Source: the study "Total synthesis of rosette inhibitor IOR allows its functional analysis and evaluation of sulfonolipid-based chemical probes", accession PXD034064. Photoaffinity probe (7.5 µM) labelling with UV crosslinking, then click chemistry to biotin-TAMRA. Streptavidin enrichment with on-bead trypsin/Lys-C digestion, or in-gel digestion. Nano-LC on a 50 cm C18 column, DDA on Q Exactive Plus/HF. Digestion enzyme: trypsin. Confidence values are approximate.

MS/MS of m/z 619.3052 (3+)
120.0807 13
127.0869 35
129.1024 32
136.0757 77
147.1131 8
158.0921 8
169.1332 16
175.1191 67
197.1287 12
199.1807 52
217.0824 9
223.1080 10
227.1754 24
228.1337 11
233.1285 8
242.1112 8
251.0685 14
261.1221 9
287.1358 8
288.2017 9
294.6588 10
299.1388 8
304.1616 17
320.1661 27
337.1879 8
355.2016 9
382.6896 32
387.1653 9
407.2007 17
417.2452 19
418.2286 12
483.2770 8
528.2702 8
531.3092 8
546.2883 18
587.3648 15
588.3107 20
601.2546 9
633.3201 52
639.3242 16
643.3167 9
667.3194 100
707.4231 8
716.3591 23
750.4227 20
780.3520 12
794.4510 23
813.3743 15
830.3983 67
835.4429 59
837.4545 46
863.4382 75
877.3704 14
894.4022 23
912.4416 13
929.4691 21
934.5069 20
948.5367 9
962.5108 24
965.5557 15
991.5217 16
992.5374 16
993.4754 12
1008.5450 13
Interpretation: SYRPYPVVNM[Oxidation]SEIER (99%)
Mods: oxidation on M10; Monoisotopic mass: 1854.8934 Da; Precursor mass error: +0.2 ppm; Explained intensity: 59%; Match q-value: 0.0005; Source protein: Acetolactate synthase (ilvB, A0A918Q2J8); Organism: Echinicola pacifica
Fragment ions: y1 = 175.12, y2 = 304.16, y3 = 417.25, y4 = 546.29, y5 = 633.32, y6 = 780.35, y7 = 894.40, y8 = 993.48, b3 = 407.20, b5 = 667.32, b6++ = 382.69, b7 = 863.44, b8 = 962.51, y1-NH3 = 158.09, y2-NH3 = 287.14, y6-CH4SO = 716.36, y7-CH4SO = 830.40, y7-NH3 = 877.37, y8-CH4SO = 929.47, a2 = 223.11, a5 = 639.32, a7 = 835.44, int PV-CO = 169.13, int PV = 197.13, int SE = 217.08, int PY-CO = 233.13, int PY = 261.12, Imm-Y = 136.08